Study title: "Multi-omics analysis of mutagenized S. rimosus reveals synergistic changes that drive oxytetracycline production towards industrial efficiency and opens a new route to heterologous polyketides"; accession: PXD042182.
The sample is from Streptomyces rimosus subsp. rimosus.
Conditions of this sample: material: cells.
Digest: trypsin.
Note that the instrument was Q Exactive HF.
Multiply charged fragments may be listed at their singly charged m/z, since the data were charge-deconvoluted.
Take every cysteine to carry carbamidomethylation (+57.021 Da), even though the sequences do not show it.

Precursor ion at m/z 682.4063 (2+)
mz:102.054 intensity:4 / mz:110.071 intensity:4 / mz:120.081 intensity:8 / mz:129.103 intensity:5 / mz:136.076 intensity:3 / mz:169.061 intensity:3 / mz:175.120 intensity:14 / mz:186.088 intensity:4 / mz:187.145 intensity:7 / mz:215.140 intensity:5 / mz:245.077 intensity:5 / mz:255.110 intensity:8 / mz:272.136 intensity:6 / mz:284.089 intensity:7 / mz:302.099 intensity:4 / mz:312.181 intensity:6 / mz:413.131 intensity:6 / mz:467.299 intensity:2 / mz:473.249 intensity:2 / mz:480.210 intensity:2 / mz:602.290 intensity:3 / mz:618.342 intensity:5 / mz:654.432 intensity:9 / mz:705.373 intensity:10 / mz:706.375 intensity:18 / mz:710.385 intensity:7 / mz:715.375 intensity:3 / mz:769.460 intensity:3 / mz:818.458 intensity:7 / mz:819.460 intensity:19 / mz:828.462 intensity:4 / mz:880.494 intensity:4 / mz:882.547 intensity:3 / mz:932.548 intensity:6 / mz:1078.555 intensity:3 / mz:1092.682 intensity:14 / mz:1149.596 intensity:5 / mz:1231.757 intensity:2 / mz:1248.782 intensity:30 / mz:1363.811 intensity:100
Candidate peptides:
#1 DRPLLDAVPVIR, near certain
Mods: none
Calculated monoisotopic mass: 1362.7983 Da
Share of listed intensity explained: 56%
Protein match: Lipid kinase BmrU (bmrU, A0ABY3YV39)
Position in protein: 108-119
Protein's organism: Streptomyces rimosus
Residues the ladder does not order: P3-L4, A7-V8, P9-I11
Interpreted peaks: 175.120 = y1, 654.432 = y6, 769.460 = y7, 882.547 = y8, 1092.682 = y10, 1248.782 = y11, 272.136 = b2, 710.385 = b6, 880.494 = b8, 467.299 = y4-NH3, 1231.757 = y11-NH3, 255.110 = b2-NH3, 1363.811 = parent